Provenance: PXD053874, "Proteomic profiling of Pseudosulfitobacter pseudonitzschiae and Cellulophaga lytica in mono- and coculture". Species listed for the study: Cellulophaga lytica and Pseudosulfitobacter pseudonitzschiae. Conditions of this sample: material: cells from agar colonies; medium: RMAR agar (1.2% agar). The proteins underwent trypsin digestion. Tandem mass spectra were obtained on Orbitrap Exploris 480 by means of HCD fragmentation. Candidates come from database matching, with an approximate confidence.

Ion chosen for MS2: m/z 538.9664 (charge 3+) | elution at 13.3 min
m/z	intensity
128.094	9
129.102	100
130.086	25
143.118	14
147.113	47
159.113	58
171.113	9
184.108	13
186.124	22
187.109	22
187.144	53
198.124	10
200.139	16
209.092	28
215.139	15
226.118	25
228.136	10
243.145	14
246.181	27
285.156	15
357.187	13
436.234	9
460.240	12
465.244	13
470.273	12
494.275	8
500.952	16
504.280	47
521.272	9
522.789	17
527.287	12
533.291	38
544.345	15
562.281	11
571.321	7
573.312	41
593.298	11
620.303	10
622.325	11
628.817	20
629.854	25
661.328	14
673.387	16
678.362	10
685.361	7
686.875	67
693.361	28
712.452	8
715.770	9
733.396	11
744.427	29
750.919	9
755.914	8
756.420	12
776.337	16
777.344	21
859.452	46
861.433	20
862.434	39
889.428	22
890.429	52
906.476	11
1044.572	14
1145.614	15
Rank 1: NKNITGKDAENALVK
P(correct): 99%
PTMs: none
Chemical formula: C68H119N21O24
Calculated monoisotopic mass: 1613.8737 Da
Intensity explained: 59%
Cleavages seen: 14 of 14
Protein match: Serine hydroxymethyltransferase (glyA, F0R9X8)
Location: 331-345
Order not fixed by the main ion series: none
Fragment ions: y1-H2O = 129.102; y1-NH3 = 130.086; y1 = 147.113; int(GK) = 186.124; int(IT-CO) = 187.144; int(NI-CO) = 200.139; int(IT) = 215.139; b2-NH3 = 226.118; int(NI) = 228.136; b2 = 243.145; y2 = 246.181; b3 = 357.187; b8^2+ = 436.234; b4 = 470.273; y9^2+ = 494.275; y14^3+ = 500.952; y10^2+ = 522.789; p-NH3^3+ = 533.291; y5 = 544.345; b5 = 571.321; y11^2+ = 573.312; b11^2+ = 593.298; b12-NH3^2+ = 620.303; b12^2+ = 628.817; y12^2+ = 629.854; y6 = 673.387; y13-NH3^2+ = 678.362; b13^2+ = 685.361; y13^2+ = 686.875; y7 = 744.427; y14^2+ = 750.919; y8 = 859.452; y10 = 1044.572; y11 = 1145.614